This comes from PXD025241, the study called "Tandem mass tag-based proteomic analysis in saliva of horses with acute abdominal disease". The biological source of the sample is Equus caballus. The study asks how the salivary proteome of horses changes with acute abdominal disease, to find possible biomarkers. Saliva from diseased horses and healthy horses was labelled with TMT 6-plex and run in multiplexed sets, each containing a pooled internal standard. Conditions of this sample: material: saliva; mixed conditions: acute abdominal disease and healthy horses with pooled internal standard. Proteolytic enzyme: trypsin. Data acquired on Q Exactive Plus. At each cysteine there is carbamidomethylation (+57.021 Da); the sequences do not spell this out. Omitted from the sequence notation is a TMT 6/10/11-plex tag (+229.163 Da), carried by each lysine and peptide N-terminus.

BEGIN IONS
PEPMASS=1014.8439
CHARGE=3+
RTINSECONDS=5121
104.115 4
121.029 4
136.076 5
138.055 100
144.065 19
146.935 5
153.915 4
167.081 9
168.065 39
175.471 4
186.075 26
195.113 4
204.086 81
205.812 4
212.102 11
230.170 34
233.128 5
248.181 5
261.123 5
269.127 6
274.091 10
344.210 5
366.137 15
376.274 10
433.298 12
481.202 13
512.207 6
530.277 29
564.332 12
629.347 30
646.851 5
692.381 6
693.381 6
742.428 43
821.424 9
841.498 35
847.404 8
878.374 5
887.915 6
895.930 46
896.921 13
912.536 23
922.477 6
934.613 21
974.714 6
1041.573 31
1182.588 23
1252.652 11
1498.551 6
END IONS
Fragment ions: 376.27 is y(1) | 433.30 is y(2) | 564.33 is y(3) | 821.42 is y(5) | 922.48 is y(6) | 1182.59 is y(8) | 847.40 is y(13)(2+) | 895.93 is y(14)(2+) | 344.21 is b(1) | 530.28 is b(3) | 629.35 is b(4) | 742.43 is b(5) | 841.50 is b(6) | 912.54 is b(7) | 1041.57 is b(8) | 1252.65 is b(10) | 195.11 is int PP | 212.10 is int PN | 233.13 is int PY-CO | 261.12 is int PY | 481.20 is int PPGND | 512.21 is int PGNDQ | 136.08 is Imm-Y | 230.17 is intact tag
Putative peptide: NADVLVAEPNPPGNDQPYTEQMGK (99%)
Mods: only the fixed ones | Molecular formula: C126[13C]8H210N32[15N]2O44S | Theoretical neutral mass: 3041.5170 Da | Mass error: -2.3 ppm | Share of listed intensity explained: 50% | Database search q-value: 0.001 | Neutral mass: 3041.510 Da | Residues whose order the peaks leave open: A2-D3, P9-N10, P12-Q16, P17-Y18, E20-Q21